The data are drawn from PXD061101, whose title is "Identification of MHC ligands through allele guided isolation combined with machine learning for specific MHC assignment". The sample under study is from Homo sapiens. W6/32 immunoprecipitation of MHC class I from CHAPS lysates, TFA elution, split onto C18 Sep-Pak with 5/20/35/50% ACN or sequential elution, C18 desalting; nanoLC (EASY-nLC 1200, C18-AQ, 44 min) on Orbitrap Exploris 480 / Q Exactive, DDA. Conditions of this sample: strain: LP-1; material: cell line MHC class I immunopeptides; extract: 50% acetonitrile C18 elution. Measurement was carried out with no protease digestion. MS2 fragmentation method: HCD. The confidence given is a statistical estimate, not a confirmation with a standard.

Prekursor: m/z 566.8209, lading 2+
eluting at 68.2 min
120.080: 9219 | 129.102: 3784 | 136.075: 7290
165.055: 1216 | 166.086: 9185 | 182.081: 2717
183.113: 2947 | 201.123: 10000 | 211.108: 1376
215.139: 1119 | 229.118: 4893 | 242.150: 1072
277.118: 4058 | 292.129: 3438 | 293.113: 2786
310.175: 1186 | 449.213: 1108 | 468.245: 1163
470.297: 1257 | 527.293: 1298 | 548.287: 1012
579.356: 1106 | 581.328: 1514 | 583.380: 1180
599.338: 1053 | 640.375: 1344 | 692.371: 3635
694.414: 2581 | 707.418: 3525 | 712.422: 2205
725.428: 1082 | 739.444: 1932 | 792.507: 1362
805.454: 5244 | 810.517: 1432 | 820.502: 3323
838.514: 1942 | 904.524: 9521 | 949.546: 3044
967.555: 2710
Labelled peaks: 120.080 F immonium, 166.086 y1, 201.123 a2, 211.108 b2-H2O, 229.118 b2, 242.150 int(QL), 277.118 y2-H2O, 310.175 b3-H2O, 527.293 int(RQLE), 579.356 b5-H2O, 692.371 y5, 707.418 b6-H2O, 725.428 b6, 805.454 y6, 810.517 a7, 820.502 b7-H2O, 838.514 b7, 904.524 y7, 949.546 b8-H2O, 967.555 b8
Candidates, best first: {"EVVIRQLEF": 0.99}
Molecular formula: C52H85N13O15
Theoretical neutral mass: 1131.6288 Da
Bond coverage: 6 of 8
Observed mass: 1131.627 Da